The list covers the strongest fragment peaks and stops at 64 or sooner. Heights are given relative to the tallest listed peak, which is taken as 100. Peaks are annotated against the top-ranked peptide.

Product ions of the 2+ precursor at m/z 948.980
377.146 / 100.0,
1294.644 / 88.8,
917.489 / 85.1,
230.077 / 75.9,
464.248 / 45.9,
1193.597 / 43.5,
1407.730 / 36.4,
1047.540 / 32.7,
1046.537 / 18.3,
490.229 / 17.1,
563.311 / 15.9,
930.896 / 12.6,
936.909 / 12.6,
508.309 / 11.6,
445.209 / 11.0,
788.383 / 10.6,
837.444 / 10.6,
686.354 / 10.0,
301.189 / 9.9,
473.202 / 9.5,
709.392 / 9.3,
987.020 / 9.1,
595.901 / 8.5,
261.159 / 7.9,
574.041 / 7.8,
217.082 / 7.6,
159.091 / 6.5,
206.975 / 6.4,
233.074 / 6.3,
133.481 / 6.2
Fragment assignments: 301.189: y3 +GPK | 464.248: y4 +Y | 917.489: y8 | 1046.537: y9 +E | 1193.597: y10 +F | 1294.644: y11 +T | 1407.730: y12 +L | 230.077: b2 +DN | 377.146: b3 +F | 490.229: b4 +L | 473.202: b4-17 | 686.354: b6-18 | 261.159: FL internal | 159.091: immonium W
Proposed sequence: DNFLLTFEPWAVYGPK - confident
Chemical formula: C93H129N19O24
Calculated monoisotopic mass: 1895.9458 Da
Bond coverage: 9 of 15
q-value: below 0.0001
Protein match: Eukaryotic translation initiation factor 2A (eif-2A, Q19052)
Position in protein: 88-103
Taxon: Caenorhabditis elegans
Observed mass: 1895.945 Da
Residues the ladder does not order: D1-N2, P9-V12, G14-K16

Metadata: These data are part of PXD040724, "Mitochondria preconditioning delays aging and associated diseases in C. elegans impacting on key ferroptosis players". Taxon: Caenorhabditis elegans. Sample details: material: whole worms; extract: tryptic digest of worm lysate. The protease here was trypsin. These spectra were measured on Q Exactive.